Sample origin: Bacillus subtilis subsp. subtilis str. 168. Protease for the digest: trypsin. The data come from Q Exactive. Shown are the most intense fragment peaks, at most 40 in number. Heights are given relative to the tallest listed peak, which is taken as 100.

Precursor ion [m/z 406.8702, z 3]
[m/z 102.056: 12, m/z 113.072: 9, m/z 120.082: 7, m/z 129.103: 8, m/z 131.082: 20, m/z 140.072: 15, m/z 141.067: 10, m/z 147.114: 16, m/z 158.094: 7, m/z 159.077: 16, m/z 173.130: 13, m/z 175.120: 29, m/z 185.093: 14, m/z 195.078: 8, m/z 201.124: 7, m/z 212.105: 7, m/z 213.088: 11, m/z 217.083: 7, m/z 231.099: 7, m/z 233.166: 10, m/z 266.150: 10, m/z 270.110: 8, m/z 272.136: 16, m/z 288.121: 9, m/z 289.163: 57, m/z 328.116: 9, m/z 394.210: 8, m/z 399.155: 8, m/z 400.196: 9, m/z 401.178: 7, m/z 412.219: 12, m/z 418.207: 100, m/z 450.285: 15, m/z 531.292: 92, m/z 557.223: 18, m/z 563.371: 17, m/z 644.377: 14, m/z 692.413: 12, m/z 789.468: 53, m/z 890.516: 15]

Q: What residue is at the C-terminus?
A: Arginine (R)

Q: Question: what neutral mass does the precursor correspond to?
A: 1217.589 Da. Working: subtract the proton mass 1.00728 from the m/z, then multiply by 3.

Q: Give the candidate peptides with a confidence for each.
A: GTETDALIENR - confident, 99%

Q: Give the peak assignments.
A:
175.120 y1+
289.163 y2+
418.207 y3+
531.292 y4+
266.150 y4++
644.377 y5+
159.077 b2+
288.121 b3+
158.094 y1-NH3+
272.136 y2-NH3+
400.196 y3-H2O+
401.178 y3-NH3+
141.067 b2-H2O+
270.110 b3-H2O+
557.223 b6-H2O+
131.082 a2+
213.088 internal TE-H2O
217.083 internal TD
231.099 internal TE
102.056 Imm-E

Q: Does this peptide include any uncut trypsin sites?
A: Missed cleavages: none.

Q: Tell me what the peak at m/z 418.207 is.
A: For m/z 418.207, the assignment is y3+: the last 3 residues (ENR), charge 1+.

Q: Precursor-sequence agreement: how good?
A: With a calculated m/z of 406.8702, the error comes to 0.0 ppm.

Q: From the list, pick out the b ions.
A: b2 and b3.